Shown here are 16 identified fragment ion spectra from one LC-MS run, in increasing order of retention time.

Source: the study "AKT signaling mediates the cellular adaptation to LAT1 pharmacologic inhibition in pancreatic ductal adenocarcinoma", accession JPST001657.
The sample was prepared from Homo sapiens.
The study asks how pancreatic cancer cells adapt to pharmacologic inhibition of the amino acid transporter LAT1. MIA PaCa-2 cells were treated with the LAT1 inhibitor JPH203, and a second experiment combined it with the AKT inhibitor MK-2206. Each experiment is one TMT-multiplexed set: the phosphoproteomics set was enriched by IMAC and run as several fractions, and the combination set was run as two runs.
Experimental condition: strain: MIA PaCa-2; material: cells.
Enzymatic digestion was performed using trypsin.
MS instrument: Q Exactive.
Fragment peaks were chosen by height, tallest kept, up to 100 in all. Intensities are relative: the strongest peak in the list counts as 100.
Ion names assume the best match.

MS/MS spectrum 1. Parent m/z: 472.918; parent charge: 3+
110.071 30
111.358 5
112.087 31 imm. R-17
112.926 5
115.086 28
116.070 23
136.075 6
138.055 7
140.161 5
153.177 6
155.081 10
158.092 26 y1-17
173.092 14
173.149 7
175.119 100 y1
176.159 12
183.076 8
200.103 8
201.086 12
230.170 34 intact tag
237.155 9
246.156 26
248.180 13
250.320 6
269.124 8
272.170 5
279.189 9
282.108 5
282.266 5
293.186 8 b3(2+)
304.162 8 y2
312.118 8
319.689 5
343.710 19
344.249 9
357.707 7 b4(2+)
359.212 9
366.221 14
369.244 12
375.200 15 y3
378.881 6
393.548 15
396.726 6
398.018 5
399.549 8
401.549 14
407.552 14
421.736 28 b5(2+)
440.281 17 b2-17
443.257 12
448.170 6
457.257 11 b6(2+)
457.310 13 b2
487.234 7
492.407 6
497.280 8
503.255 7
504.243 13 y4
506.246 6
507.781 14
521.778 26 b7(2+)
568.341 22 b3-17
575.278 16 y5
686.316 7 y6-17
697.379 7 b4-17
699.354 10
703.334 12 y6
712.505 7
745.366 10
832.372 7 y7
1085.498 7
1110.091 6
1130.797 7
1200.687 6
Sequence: [TMT6plex]-RAQQ[Deamidated]QAEAER - 98%
Chemical formula: C54[13C]4H98N19[15N]O21
Bonds covered: 8 of 9
Protein's organism: Homo sapiens
Neutral mass: 1415.732 Da
Order not shown by the fragments: R1-A2

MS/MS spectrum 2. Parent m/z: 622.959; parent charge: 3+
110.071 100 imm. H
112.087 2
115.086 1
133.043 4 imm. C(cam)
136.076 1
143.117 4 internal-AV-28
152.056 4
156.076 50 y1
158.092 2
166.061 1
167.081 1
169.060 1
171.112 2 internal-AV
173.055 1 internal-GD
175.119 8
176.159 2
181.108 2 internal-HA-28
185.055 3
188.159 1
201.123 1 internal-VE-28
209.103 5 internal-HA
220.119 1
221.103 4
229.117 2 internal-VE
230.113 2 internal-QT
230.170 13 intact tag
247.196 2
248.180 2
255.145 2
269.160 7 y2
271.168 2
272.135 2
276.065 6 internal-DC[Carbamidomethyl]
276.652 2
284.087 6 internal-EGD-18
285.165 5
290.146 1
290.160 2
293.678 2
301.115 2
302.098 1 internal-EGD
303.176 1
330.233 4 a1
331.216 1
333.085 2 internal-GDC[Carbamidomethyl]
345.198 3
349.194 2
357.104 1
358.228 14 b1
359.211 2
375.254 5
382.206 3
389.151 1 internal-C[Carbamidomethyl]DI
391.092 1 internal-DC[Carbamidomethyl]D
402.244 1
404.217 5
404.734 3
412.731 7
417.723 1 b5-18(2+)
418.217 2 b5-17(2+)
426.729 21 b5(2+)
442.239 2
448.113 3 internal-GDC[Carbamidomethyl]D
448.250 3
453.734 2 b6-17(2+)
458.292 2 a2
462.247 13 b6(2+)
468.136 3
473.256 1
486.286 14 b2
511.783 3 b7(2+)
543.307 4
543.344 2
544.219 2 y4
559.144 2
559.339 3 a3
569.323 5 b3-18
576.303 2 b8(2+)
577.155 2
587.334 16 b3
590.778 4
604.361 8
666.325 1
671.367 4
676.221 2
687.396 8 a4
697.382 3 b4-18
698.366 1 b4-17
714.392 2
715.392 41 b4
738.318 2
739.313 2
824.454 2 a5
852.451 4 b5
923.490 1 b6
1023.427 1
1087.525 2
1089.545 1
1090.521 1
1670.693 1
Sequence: [TMT6plex]-QQTQHAVEGDC[Carbamidomethyl]DIH - 99%
Chemical formula: C73[13C]4H120N23[15N]O28S
Bonds covered: 11 of 13
Protein's organism: Bos taurus
Neutral mass: 1865.855 Da
Order not shown by the fragments: G9-D10, C11-D12

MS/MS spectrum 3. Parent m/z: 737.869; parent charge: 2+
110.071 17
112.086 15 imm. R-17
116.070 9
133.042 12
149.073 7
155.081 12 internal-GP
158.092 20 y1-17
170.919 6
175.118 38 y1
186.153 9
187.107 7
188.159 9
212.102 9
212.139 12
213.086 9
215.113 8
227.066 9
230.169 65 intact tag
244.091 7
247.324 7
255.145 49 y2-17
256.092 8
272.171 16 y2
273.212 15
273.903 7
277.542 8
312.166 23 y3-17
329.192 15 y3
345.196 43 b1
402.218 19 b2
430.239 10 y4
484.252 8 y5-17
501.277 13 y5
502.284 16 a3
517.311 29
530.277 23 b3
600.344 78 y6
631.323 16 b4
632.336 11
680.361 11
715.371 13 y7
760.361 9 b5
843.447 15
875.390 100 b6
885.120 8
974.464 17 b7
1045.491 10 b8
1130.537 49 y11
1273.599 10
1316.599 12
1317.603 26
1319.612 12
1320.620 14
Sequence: [TMT6plex]-N[Deamidated]GQTEDVATGPR - 99%
Chemical formula: C57[13C]4H100N17[15N]O24
Bonds covered: 11 of 11
Protein's organism: Homo sapiens
Neutral mass: 1473.723 Da
Order not shown by the fragments: none

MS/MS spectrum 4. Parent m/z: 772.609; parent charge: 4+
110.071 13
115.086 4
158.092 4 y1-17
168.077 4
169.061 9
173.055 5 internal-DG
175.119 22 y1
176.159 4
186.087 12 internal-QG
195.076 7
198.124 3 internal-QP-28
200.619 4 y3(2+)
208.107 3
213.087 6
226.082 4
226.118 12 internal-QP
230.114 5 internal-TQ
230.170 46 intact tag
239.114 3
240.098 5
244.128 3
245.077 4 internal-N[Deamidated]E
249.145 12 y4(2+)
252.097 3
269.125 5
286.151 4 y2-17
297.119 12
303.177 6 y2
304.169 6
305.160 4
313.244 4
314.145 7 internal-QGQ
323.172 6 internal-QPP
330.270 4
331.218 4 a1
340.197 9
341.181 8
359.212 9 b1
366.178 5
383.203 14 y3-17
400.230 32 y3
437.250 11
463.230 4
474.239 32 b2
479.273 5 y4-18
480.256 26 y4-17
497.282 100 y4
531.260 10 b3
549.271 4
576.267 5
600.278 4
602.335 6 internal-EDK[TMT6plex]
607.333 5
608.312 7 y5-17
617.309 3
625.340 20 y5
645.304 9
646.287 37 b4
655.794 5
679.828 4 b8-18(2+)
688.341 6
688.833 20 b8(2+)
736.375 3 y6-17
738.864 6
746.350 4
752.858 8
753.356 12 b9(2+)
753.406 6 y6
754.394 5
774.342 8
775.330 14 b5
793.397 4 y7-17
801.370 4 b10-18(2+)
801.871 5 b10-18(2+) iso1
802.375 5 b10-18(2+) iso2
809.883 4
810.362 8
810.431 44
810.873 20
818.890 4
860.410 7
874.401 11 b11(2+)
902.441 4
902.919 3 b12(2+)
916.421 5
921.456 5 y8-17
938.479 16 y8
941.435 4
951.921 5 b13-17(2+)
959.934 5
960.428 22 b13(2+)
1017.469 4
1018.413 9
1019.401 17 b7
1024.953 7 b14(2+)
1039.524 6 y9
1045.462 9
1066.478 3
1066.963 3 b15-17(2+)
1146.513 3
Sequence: [TMT6plex]-EDGN[Deamidated]EEDK[TMT6plex]ENQGDETQGQQPPQR - 95%
Chemical formula: C118[13C]8H197N35[15N]2O53
Bonds covered: 19 of 22
Protein's organism: Homo sapiens
Neutral mass: 3086.407 Da
Order not shown by the fragments: E6-D7, N10-Q11, Q16-G17

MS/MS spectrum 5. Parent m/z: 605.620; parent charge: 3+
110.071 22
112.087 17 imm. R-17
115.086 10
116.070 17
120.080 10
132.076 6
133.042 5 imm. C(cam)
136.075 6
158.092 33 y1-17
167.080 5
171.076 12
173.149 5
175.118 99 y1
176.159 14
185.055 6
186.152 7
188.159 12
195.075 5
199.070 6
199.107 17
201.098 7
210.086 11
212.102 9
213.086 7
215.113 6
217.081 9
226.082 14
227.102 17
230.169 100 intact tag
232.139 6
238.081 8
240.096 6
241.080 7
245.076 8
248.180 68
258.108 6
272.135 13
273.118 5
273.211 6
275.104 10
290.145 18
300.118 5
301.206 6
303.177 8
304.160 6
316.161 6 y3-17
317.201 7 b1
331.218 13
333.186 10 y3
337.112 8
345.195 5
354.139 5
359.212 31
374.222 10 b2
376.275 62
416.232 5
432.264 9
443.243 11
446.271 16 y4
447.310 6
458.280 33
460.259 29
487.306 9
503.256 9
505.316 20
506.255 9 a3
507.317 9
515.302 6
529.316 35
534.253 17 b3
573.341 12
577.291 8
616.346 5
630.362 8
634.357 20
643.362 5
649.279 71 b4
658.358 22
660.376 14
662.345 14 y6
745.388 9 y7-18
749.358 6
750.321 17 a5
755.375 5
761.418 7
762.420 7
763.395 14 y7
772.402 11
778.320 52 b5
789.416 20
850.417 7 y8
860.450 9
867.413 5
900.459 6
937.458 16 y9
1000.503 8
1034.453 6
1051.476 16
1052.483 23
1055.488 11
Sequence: [TMT6plex]-SGC[Carbamidomethyl]DEVSSTSEIGTR as its M+1 isotope - 99%
Chemical formula: C68[13C]4H121N20[15N]O31S
Bonds covered: 12 of 14
Protein's organism: Homo sapiens
Neutral mass: 1813.838 Da (M+1 peak)
Order not shown by the fragments: S10-E11, G13-T14

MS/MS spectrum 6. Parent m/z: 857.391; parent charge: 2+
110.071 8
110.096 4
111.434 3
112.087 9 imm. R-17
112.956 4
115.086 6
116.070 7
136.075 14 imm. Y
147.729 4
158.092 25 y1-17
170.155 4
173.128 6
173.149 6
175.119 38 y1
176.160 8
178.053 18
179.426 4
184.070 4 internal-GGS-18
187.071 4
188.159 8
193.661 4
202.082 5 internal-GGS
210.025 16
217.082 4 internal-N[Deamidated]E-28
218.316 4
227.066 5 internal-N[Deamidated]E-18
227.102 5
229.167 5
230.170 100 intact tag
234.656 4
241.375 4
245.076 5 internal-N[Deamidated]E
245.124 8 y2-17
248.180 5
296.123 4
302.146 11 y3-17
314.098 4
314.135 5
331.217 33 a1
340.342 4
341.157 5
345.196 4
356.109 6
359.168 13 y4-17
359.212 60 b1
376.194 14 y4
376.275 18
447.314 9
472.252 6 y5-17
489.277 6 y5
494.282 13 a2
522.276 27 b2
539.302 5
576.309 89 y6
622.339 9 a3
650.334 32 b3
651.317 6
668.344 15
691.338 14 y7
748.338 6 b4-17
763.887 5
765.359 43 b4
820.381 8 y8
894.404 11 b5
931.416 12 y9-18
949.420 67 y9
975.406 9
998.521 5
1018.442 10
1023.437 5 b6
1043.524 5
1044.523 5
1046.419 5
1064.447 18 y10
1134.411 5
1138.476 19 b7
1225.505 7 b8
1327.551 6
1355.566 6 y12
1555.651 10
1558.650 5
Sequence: [TMT6plex]-EYQN[Deamidated]EEDSLGGSR - 99%
Chemical formula: C67[13C]4H109N18[15N]O30
Bonds covered: 10 of 12
Protein's organism: Homo sapiens
Neutral mass: 1712.767 Da
Order not shown by the fragments: G10-S12

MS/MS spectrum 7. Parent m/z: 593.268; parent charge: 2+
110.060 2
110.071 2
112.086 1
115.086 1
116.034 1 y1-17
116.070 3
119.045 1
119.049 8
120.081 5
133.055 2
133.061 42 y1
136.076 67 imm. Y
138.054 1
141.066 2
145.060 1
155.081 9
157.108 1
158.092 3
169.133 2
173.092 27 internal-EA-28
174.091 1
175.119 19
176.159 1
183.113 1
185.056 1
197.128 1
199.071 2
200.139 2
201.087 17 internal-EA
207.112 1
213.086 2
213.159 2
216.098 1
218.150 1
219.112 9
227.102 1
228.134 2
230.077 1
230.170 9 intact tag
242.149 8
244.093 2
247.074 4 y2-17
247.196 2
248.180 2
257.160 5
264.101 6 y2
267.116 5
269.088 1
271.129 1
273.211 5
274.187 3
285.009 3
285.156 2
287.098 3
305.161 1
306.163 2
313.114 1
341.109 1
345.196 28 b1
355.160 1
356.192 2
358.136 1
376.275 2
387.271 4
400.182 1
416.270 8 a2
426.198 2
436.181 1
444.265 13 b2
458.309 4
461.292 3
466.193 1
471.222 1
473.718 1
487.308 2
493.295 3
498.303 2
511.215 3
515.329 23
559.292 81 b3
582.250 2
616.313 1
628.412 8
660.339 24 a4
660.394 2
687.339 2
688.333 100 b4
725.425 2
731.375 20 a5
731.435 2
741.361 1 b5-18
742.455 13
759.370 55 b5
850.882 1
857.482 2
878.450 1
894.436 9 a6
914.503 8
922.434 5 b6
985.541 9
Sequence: [TMT6plex]-DVDEAYMN - 99%
Chemical formula: C47[13C]4H77N10[15N]O19S
Bonds covered: 7 of 7
Protein's organism: Homo sapiens
Neutral mass: 1184.521 Da
Order not shown by the fragments: none

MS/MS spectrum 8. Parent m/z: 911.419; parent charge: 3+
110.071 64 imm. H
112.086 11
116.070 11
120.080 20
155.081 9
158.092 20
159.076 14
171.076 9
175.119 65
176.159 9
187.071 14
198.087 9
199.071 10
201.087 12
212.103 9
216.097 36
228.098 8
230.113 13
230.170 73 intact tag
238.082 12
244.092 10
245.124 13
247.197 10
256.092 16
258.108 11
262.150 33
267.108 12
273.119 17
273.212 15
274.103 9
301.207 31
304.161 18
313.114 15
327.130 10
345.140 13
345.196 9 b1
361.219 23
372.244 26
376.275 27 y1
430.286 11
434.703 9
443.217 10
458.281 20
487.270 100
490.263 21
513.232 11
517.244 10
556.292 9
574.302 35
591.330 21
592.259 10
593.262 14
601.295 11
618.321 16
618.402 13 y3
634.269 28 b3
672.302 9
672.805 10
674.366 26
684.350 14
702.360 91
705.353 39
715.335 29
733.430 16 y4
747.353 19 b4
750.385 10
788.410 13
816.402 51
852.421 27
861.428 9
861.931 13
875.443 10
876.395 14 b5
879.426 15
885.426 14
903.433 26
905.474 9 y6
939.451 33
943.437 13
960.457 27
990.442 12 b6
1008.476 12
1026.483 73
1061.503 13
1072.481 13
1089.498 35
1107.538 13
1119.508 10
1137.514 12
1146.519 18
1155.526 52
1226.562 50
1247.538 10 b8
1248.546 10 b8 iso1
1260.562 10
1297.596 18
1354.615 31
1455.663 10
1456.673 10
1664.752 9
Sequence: [TMT6plex]-DC[Carbamidomethyl]ELENQEAHEQDGN[Deamidated]DELK[TMT6plex] - 85% or something unlisted - 15%
Chemical formula: C105[13C]8H176N28[15N]2O46S
Bonds covered: 10 of 18
Protein's organism: Homo sapiens
Neutral mass: 2731.235 Da
Order not shown by the fragments: C2-E3, Q7-E8, A9-D13, G14-N15, E17-L18

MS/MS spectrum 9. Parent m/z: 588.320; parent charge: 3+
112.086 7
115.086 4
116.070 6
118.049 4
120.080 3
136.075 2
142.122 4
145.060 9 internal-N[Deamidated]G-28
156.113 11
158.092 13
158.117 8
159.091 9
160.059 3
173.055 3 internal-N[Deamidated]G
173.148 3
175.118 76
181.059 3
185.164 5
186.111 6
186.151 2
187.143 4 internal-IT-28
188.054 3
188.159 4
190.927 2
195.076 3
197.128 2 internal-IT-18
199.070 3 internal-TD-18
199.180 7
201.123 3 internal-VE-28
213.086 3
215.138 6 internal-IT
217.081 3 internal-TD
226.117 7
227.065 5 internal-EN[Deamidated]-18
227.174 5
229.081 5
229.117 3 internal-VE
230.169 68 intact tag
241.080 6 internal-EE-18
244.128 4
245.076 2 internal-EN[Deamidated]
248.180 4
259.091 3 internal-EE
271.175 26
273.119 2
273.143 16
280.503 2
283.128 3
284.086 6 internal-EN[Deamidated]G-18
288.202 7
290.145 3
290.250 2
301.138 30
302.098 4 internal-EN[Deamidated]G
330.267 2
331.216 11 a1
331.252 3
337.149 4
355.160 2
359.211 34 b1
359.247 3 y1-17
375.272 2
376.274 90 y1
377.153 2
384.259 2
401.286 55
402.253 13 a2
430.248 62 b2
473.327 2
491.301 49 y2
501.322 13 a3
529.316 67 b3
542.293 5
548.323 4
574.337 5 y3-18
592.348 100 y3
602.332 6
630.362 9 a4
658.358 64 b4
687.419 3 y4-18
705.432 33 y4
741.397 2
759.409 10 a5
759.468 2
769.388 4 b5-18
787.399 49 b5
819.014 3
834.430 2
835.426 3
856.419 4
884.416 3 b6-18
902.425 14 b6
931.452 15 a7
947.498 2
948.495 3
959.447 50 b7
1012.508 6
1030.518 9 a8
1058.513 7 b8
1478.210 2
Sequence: [TMT6plex]-EAVEEN[Deamidated]GVITDK[TMT6plex] - 99%
Chemical formula: C70[13C]8H129N15[15N]2O28
Bonds covered: 11 of 11
Protein's organism: Homo sapiens
Neutral mass: 1761.938 Da
Order not shown by the fragments: none

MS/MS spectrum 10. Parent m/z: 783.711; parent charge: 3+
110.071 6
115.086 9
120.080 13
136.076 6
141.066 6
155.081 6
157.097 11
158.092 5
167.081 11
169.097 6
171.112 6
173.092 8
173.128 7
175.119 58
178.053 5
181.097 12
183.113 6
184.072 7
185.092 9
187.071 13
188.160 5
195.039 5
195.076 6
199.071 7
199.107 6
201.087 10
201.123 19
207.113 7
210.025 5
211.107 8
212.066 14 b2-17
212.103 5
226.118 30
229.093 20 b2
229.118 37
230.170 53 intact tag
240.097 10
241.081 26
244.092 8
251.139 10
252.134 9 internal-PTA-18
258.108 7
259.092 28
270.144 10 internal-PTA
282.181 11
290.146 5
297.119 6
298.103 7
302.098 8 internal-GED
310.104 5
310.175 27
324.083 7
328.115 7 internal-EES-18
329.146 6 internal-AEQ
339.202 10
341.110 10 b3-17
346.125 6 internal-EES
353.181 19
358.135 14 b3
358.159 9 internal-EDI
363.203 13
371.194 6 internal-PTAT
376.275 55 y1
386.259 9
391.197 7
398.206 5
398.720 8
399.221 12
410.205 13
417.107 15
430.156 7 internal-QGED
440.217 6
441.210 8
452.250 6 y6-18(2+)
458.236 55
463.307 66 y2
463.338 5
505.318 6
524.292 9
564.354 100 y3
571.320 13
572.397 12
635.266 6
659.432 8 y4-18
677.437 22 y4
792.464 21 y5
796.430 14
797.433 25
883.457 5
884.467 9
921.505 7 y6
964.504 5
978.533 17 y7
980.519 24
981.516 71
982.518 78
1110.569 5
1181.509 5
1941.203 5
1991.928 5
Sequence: NNEESPTATVAEQGEDITSK[TMT6plex] - 90%
Chemical formula: C93[13C]4H158N25[15N]O41
Bonds covered: 9 of 19
Protein's organism: Homo sapiens
Neutral mass: 2348.111 Da
Order not shown by the fragments: E4-Q13

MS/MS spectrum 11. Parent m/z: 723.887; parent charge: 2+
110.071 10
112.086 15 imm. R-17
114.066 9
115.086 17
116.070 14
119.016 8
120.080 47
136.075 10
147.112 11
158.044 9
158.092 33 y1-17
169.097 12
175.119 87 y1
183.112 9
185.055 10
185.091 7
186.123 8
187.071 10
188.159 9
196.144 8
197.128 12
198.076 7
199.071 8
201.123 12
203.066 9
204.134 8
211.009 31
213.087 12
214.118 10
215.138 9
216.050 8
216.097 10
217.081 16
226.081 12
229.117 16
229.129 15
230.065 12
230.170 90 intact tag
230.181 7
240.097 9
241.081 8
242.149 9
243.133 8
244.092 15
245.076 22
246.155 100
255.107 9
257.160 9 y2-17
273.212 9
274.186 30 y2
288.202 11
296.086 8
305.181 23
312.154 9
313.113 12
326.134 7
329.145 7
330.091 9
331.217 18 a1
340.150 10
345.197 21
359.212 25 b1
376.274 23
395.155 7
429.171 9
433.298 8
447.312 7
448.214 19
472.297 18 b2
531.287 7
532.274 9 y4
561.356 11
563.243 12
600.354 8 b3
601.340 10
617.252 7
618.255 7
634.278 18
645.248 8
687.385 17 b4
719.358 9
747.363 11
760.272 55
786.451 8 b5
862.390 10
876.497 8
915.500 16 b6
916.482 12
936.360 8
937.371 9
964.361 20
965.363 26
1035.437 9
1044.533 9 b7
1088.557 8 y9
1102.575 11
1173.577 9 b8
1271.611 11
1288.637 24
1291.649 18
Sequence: [TMT6plex]-ELQSVEQ[Deamidated]EVR - 95%
Chemical formula: C58[13C]4H104N15[15N]O23
Bonds covered: 9 of 9
Protein's organism: Homo sapiens
Neutral mass: 1445.759 Da
Order not shown by the fragments: none

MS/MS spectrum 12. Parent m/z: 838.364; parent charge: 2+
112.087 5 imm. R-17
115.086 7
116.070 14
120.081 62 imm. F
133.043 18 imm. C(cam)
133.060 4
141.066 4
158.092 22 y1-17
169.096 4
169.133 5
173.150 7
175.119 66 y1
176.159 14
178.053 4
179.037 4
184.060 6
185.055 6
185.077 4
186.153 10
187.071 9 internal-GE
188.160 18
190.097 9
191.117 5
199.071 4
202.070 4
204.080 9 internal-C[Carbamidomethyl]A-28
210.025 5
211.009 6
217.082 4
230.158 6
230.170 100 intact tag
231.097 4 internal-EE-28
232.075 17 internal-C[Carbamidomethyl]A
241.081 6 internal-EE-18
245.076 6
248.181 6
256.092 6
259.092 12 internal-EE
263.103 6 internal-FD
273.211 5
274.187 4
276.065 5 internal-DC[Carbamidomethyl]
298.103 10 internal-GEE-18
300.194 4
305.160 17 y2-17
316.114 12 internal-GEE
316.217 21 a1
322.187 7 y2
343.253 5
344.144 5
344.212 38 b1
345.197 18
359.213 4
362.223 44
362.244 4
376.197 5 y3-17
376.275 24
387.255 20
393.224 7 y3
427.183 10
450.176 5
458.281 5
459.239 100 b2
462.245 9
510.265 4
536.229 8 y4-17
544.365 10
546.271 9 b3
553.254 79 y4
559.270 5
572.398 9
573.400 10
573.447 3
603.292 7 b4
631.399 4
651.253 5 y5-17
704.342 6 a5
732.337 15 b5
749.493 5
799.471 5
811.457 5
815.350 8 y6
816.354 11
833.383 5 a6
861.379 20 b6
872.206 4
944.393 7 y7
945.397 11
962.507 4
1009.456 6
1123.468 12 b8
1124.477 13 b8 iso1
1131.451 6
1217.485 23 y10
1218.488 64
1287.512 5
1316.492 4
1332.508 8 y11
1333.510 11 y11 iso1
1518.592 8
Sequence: [TMT6plex]-NN[Deamidated]SGEEFDC[Carbamidomethyl]AFR - 95%
Chemical formula: C67[13C]4H103N18[15N]O26S
Bonds covered: 10 of 11
Protein's organism: Homo sapiens
Neutral mass: 1674.713 Da
Order not shown by the fragments: F7-D8

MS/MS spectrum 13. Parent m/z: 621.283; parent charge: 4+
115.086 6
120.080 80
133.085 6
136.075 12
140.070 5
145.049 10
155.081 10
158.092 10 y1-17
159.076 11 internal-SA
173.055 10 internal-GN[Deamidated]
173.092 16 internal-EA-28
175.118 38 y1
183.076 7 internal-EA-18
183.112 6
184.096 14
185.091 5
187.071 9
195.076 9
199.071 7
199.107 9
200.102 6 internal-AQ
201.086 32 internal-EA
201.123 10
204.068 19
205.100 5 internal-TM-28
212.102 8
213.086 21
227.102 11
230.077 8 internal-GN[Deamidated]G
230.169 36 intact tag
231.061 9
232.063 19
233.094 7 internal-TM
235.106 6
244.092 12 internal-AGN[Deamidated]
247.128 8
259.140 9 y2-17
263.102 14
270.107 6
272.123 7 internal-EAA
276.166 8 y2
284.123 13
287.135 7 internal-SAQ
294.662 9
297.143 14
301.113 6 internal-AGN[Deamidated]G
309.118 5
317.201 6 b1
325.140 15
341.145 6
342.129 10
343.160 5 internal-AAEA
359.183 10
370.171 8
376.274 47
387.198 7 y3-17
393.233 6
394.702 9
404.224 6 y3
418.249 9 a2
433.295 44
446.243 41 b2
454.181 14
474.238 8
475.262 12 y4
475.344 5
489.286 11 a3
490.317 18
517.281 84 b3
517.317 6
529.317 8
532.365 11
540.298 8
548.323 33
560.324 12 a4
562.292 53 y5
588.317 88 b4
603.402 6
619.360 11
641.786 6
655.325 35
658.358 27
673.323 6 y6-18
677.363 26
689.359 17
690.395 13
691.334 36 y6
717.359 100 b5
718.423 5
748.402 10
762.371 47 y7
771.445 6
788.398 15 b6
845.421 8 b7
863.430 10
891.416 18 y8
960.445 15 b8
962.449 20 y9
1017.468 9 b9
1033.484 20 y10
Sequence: [TMT6plex]-SEAAEAGN[Deamidated]GAETMAAEAESAQTR - 90%
Chemical formula: C95[13C]4H161N28[15N]O43S
Bonds covered: 19 of 22
Protein's organism: Homo sapiens
Neutral mass: 2481.103 Da
Order not shown by the fragments: A10-M13

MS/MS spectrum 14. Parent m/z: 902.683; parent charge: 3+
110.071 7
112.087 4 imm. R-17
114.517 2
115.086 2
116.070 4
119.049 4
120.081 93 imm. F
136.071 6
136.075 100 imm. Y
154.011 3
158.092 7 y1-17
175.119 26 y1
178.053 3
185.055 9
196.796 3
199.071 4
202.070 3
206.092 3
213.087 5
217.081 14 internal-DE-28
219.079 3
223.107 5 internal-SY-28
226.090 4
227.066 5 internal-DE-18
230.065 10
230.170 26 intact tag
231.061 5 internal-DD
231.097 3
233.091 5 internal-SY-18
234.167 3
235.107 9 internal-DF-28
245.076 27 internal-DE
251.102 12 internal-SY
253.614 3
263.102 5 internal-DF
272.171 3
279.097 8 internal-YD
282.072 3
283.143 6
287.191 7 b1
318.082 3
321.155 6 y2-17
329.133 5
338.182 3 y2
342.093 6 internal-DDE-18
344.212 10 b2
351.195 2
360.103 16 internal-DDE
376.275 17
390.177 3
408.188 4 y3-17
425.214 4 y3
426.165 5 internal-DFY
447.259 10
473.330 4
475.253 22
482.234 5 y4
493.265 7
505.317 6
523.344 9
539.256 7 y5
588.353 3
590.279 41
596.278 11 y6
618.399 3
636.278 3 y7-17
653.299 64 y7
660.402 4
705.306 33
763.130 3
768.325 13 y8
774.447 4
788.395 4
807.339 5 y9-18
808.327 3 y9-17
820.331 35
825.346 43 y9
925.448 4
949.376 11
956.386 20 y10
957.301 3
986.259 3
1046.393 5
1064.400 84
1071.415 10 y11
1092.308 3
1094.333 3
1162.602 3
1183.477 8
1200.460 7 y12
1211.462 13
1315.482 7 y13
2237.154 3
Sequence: [TMT6plex]-GGM[Oxidation]NDDEDFYDEDMGDGGGGSYR as its M+2 isotope - 98%
Chemical formula: C106[13C]4H155N28[15N]O47S2
Bonds covered: 15 of 22
Protein's organism: Homo sapiens
Neutral mass: 2705.027 Da (M+2 peak)
Order not shown by the fragments: M3-Y10

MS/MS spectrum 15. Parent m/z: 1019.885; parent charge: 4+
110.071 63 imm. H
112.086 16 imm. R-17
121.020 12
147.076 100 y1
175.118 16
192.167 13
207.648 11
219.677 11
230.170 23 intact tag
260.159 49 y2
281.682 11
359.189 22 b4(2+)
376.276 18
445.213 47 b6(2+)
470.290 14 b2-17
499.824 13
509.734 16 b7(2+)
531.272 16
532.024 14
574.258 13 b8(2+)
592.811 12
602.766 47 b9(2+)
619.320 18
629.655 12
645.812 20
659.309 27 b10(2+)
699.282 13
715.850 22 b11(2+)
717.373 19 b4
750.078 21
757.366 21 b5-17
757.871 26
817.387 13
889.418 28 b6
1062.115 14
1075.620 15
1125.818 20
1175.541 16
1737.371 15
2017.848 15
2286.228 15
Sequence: [TMT6plex]-TRDDGDEEGLLT[Phospho]HS[Phospho]EEELEHS[Phospho]QDT[Phospho]DADDGALQ - 85% or something unlisted - 15%
Chemical formula: C148[13C]4H239N42[15N]O80P4
Bonds covered: 9 of 31
Protein's organism: Homo sapiens
Neutral mass: 4075.511 Da
Order not shown by the fragments: T1-D4, G5-D6, T12-A30

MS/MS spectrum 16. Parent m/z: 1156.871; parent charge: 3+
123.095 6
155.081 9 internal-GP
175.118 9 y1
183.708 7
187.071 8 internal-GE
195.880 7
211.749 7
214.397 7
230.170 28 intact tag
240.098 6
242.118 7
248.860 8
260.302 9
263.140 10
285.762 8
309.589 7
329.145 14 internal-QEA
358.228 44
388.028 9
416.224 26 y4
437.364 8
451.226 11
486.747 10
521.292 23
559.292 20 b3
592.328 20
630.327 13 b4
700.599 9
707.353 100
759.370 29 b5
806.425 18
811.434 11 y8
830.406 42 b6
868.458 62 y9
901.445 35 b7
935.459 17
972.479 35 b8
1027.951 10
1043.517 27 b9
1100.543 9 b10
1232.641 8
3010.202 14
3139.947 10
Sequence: [TMT6plex]-EAEAEAAAAGGEQEAQATAAAGEGDN[Deamidated]GPGLQGPSR - 85% or something unlisted - 15%
Chemical formula: C137[13C]4H223N42[15N]O59
Bonds covered: 12 of 34
Protein's organism: Homo sapiens
Neutral mass: 3467.591 Da
Order not shown by the fragments: E1-E3, G11-N26, P28-Q31, G32-S34